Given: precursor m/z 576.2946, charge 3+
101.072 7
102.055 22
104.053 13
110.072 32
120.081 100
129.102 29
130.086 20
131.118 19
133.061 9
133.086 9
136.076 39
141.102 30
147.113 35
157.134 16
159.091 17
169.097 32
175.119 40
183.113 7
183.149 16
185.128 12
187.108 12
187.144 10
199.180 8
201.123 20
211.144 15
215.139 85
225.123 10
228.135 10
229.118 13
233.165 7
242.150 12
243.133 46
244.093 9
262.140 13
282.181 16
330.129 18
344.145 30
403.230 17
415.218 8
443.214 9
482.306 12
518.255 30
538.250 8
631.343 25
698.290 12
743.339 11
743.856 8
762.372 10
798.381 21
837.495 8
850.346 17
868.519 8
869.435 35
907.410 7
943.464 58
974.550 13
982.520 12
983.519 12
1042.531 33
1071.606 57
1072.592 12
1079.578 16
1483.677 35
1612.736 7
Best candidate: LELDDVVSNMEHVVK (confidence 0.90)
PTMs: none; Formula: C74H123N19O26S; Precursor error: +0.7 ppm; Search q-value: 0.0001; Source protein: Myosin heavy chain 7 (myh7, F1QZW1); Position in protein: 1228-1242; Precursor neutral mass: 1725.862 Da
Fragment annotation: 147.113: y1, 482.306: y4, 943.464: y8, 1042.531: y9, 243.133: b2, 129.102: y1-18, 130.086: y1-17, 798.381: y14-18^2, 225.123: b2-18, 215.139: a2, 330.129: int DDV, 344.145: int LDD, 443.214: int LDDV, 102.055: immonium E, 104.053: immonium M, 110.072: immonium H

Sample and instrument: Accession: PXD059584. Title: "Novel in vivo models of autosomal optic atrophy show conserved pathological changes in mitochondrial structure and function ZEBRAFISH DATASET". The sample derives from Danio rerio. Sample details: material: larval heads. Peptides were generated by digestion with trypsin. Mass spectrometer: Q Exactive. These are deconvoluted peaks, so an ion of higher charge, the precursor included, can appear at its 1+ m/z.